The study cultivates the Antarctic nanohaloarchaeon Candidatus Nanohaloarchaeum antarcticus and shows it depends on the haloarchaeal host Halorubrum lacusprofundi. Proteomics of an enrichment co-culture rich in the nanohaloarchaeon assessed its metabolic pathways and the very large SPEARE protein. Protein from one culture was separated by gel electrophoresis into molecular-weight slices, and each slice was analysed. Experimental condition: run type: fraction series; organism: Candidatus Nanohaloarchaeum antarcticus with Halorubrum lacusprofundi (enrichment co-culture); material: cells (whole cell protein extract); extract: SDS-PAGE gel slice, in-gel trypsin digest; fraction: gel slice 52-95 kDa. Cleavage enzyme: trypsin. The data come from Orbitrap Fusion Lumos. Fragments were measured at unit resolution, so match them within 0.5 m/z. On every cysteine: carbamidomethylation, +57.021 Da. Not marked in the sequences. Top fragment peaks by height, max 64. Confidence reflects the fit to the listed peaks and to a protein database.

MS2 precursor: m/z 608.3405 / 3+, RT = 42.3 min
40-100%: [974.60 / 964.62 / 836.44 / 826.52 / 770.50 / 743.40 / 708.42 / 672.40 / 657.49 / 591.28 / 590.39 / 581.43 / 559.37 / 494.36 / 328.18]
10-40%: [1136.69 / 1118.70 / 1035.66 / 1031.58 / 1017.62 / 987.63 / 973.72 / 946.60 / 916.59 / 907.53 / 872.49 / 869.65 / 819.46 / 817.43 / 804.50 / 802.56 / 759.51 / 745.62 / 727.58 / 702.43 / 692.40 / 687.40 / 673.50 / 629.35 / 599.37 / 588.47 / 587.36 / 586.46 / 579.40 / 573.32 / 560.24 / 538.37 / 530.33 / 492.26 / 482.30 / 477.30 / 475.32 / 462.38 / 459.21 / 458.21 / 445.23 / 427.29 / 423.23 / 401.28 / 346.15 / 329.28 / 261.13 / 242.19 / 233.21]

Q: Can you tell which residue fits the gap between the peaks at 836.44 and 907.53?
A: Taking the difference yields 71.09, in agreement with alanine (A), residue mass 71.04.

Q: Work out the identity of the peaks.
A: 233.21 [a2]; 261.13 [b2]; 423.23 [y3]; 459.21 [b9++]; 475.32 [b4]; 477.30 [y4-NH3]; 494.36 [y4]; 588.47 [b5]; 687.40 [b6]; 708.42 [y6]; 770.50 [b7-H2O]; 836.44 [y7]; 907.53 [y8]; 916.59 [b9]; 964.62 [y9]; 987.63 [b10]; 1035.66 [y10]; 1136.69 [y11]

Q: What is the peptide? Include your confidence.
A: {"LFVDLVTAGAQTLAFTR": "99%"}

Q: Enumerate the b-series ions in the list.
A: b2, b4, b5, b6, b9 and b10.